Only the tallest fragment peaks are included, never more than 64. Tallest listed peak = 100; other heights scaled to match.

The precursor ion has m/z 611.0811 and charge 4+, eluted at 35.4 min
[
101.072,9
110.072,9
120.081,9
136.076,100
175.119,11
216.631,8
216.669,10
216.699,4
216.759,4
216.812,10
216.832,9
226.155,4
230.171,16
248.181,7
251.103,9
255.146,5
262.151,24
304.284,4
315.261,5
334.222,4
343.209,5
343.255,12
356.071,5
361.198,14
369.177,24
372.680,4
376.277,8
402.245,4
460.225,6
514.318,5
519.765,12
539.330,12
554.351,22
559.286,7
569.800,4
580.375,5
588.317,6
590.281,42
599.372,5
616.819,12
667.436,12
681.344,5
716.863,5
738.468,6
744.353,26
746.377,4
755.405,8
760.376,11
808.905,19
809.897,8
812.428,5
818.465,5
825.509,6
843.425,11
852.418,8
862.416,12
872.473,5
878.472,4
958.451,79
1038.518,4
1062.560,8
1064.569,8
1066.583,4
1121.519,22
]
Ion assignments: y1 (175.119) | tag ion (230.171) | y2-NH3 (255.146) | a1 (315.261) | y3 (343.209) | b1 (343.255) | b3 (554.351) | y11++ (588.317) | y12++ (616.819) | b4 (667.436) | y13++ (681.344) | y14++ (716.863) | b5 (738.468) | y15++ (760.376) | y16++ (808.905) | b6 (825.509) | y17-H2O++ (843.425) | y17++ (852.418)
Top candidate: (tmt)-LPNLASPSAEGPPRPC(cam)PGAAPR (confidence 99%)
Molecular formula: C103[13C]4H174N31[15N]O31S | Share of listed intensity explained: 23% | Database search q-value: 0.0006 | Protein: Target of myb1 homolog (Chicken) (Tom1, Q5XI21) | Measured neutral mass: 2440.295 Da
Probably mixed in: (tmt)-NAVTQEFGPVPDTAR (3+, m/z 610.99): b3 (514.318) | y5 (559.286) | y7 (755.405) | y8 (812.428) | b6 (872.473)

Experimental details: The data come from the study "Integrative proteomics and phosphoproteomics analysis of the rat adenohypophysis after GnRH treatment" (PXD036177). The sample was sourced from Rattus norvegicus. The sample: material: adenohypophysis; multiplexed conditions: negative control and GnRH (gonadorelin) treated. Proteins were cut into peptides with trypsin. Recorded with HCD fragmentation (instrument: Q Exactive HF).